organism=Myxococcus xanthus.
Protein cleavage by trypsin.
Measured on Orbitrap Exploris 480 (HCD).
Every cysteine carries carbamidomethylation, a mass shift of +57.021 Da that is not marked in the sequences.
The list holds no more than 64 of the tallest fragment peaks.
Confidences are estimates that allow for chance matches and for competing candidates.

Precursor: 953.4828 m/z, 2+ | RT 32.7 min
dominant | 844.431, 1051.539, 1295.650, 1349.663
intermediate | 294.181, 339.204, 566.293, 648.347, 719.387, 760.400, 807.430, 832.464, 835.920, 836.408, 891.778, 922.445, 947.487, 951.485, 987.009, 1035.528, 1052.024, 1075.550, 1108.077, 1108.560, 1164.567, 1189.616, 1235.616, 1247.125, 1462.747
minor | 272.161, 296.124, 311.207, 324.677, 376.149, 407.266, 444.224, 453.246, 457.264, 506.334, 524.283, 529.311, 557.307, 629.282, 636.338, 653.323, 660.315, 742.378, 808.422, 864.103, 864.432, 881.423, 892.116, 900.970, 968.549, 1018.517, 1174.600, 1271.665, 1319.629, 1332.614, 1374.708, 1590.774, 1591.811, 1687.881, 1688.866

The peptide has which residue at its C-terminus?
Lysine (K).

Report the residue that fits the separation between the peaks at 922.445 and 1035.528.
Delta = 113.083; match: leucine or isoleucine (L/I) (residue mass 113.084).

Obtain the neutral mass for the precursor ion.
It comes to 1904.951 Da, via (m/z − 1.00728) × 2.

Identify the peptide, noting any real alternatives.
AFPQINAEIDGEDVIFK
Posterior probability: 0.99

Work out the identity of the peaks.
294.18 (y2); 407.27 (y3); 506.33 (y4); 807.43 (y7); 922.45 (y8); 1035.53 (y9); 1164.57 (y10); 1235.62 (y11); 1349.66 (y12); 1462.75 (y13); 1687.88 (y15); 844.43 (y15(2+)); 444.22 (b4); 557.31 (b5); 742.38 (b7); 1018.52 (y9-17); 1332.61 (y12-17); 835.92 (y15-17(2+)); 529.31 (a5); 339.20 (internal PQI); 453.25 (internal PQIN); 524.28 (internal PQINA); 653.32 (internal PQINAE)

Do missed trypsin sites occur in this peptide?
None were missed.

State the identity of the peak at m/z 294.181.
What appears at m/z 294.181 is y2, namely the last 2 residues (FK), charge 1+.

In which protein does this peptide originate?
Dihydrolipoyllysine-residue succinyltransferase component of 2-oxoglutarate dehydrogenase complex (BHS09_30195, A0AAE6G5D2), residues 240 to 256; it is shared, with other genes numbering 1.

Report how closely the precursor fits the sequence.
The m/z calculates to 953.4833, so the error is -0.5 ppm.